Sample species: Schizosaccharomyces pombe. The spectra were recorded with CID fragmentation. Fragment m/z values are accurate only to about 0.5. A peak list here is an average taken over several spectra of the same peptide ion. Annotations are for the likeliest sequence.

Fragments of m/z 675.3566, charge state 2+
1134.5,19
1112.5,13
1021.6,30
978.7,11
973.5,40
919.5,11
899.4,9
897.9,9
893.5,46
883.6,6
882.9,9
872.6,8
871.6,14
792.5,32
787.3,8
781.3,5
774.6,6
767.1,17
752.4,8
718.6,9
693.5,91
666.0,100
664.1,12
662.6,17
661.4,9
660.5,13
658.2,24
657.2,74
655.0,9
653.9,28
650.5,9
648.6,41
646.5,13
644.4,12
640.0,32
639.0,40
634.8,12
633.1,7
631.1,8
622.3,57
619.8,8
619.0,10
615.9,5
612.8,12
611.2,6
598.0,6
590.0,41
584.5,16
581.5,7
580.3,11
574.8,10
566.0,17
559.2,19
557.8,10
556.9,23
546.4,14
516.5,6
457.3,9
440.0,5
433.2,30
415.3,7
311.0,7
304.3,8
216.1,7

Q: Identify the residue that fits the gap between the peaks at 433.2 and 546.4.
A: A residue mass of 113.1, that of leucine or isoleucine (L/I), matches the observed gap of 113.2.

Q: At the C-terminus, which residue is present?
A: R (arginine).

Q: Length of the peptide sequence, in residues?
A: 11 residues long.

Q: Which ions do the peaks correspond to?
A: 216.1 (b2); 304.3 (y2); 415.3 (y3-H2O); 433.2 (y3); 457.3 (b4); 546.4 (y4); 615.9 (y10-H2O^2); 657.2 (b6); 658.2 (b6+i); 666.0 (p-H2O^2); 693.5 (y5); 774.6 (y6-H2O); 787.3 (b7-NH3); 792.5 (y6); 893.5 (y7); 899.4 (b8-H2O); 1021.6 (y8); 1134.5 (y9)

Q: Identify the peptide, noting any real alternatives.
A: TNLQTVFIEER, 99%

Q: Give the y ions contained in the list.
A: y2, y3, y4, y5, y6, y7, y8 and y9.